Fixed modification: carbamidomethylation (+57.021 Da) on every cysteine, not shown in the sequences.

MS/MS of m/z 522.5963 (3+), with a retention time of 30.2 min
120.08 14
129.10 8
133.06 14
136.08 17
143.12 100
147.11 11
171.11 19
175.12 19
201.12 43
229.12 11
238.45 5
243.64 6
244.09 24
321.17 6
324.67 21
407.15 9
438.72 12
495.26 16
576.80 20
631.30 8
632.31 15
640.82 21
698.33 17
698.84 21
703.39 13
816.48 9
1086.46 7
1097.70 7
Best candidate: GIDQYLIDMGERR
Chance of being right: 99%
Formula: C66H108N20O22S
Mass error: +0.2 ppm
Matched intensity: 80%
Backbone bonds with an ion: 7 of 12
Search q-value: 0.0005
Source protein: Uncharacterized protein (H312_02877, A0A059EXT2)
Location: 231-243
Neutral mass: 1564.767 Da
Residues whose order the peaks leave open: G1-I2, I7-D8, M9-R12
Peaks accounted for:
136.08,immonium Y
143.12,a(2)
171.11,b(2)
175.12,y(1)
201.12,int ID-CO
229.12,int ID
244.09,int DQ
324.67,y(5)++
407.15,int DQY
438.72,y(7)++
495.26,y(8)++
576.80,y(9)++
631.30,y(5)-NH3
632.31,y(10)-NH3++
640.82,y(10)++
698.33,y(11)++
698.84,y(11)++ isotope

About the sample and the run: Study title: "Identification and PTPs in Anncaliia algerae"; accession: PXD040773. The origin of the sample is Anncaliia algerae. Recorded for this sample: material: purified polar tubes from germinated spores; extract: sequential extract: 2.5% SDS, then 2.5% SDS with 100 mM DTT. For digestion, trypsin was used. Acquired on Q Exactive HF with HCD.